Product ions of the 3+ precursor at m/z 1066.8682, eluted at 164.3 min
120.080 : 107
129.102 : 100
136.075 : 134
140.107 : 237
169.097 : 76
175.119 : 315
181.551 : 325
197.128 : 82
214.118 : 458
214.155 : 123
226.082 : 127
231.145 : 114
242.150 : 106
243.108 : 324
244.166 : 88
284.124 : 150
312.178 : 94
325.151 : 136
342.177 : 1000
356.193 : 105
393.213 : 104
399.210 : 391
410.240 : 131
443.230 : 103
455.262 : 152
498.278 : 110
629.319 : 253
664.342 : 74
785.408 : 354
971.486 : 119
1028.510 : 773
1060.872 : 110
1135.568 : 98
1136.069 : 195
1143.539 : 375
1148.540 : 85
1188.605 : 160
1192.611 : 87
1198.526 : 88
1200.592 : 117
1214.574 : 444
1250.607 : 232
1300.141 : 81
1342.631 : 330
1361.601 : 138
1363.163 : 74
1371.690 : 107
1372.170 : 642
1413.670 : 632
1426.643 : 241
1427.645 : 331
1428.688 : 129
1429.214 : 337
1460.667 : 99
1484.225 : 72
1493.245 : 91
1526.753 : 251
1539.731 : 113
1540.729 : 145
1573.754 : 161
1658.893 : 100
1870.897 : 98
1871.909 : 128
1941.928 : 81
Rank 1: VNQIGSVTESIQAC(+57.02)K(+42.01)LAQSNGWGVMVSHR (very likely, 85%)
Modifications: carbamidomethylation on C14 and acetylation on K15
Molecular formula: C135H220N42O44S2
Matched intensity: 49%
Protein: Beta-enolase (ENO3, P13929)
Protein positions: 344-372
Taxon: Homo sapiens
Residues the ladder does not order: V1-N2, G5-T8, S10-A13, C14-L16, A17-N20, G23-V24
Ion assignments: y1 175.119, b2 214.118, int(QI-CO) 214.155, int(QI) 242.150, int(NQ) 243.108, y2 312.178, b3-NH3 325.151, b3 342.177, int(NQI) 356.193, y7^2 393.213, y3 399.210, b4 455.262, y4 498.278, y5 629.319, y7 785.408, y8 971.486, y9 1028.510, prec-H2O^3 1060.872, y20^2 1136.069, y21^2 1200.592, b25-NH3^2 1342.631, y13 1428.688, y26^2 1429.214, y27-H2O^2 1484.225, y27^2 1493.245, y16 1871.909

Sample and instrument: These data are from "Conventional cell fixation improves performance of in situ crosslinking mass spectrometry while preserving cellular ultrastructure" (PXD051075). The study's record names Escherichia coli and Homo sapiens. Sample details: strain: A549; material: cells; treatment: no fixation; dose: 1 mM labeling reagent; time: 30 min labeling; medium: Ham's F-12K with 10% FBS. Digestion of the proteins employed trypsin. Fragmentation by HCD; spectra measured on Orbitrap Eclipse.